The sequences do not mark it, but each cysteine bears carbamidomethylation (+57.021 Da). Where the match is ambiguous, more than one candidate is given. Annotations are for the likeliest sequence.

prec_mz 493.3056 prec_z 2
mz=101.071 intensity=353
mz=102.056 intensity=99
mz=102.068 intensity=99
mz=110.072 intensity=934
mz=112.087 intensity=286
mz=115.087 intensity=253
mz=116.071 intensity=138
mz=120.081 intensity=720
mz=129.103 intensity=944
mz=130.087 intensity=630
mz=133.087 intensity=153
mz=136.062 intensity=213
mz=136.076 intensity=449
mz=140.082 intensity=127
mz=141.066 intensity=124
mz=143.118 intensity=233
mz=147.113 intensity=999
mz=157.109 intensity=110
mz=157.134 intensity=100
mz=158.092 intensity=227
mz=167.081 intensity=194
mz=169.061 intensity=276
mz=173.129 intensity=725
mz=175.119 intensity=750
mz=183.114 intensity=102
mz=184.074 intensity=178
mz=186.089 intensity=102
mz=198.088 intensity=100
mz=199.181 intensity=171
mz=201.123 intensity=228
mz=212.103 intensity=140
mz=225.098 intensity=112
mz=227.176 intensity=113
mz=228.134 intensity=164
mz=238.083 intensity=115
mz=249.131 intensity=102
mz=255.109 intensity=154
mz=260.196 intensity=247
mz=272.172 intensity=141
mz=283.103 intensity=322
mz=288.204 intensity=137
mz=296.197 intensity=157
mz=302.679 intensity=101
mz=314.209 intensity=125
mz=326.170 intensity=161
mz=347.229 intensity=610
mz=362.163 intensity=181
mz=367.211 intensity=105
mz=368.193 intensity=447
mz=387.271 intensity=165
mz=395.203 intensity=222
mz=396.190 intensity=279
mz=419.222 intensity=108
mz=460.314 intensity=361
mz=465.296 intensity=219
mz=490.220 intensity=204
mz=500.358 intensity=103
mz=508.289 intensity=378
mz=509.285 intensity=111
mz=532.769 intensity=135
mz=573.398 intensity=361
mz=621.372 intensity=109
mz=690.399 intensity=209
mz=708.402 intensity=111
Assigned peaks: 147.113 [y1 +K] | 260.196 [y2 +I] | 347.229 [y3 +S] | 460.314 [y4 +I] | 573.398 [y5 +L] | 186.089 [b2 +QG] | 129.103 [y1-H2O] | 130.087 [y1-NH3] | 169.061 [b2-NH3] | 225.098 [b3-H2O] | 283.103 [b4-NH3] | 395.203 [b5-H2O] | 396.190 [b5-NH3] | 508.289 [b6-H2O] | 621.372 [b7-H2O] | 708.402 [b8-H2O] | 101.071 [a1] | 158.092 [a2] | 228.134 [int. GGL] | 296.197 [int. LIS-H2O] | 314.209 [int. LIS]
Peptide matches: {"QGGGLLISIK": "99%"}
Molecular formula: C44H80N12O13 | Theoretical neutral mass: 984.5968 Da | Matched intensity: 42% | Neutral mass: 984.597 Da | Residues whose order the peaks leave open: Q1-G2, G3-L5

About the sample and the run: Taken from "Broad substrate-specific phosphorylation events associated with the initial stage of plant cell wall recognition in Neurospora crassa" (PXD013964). The sample material stems from Neurospora crassa. Digestion protease: trypsin. The instrument used was Q Exactive.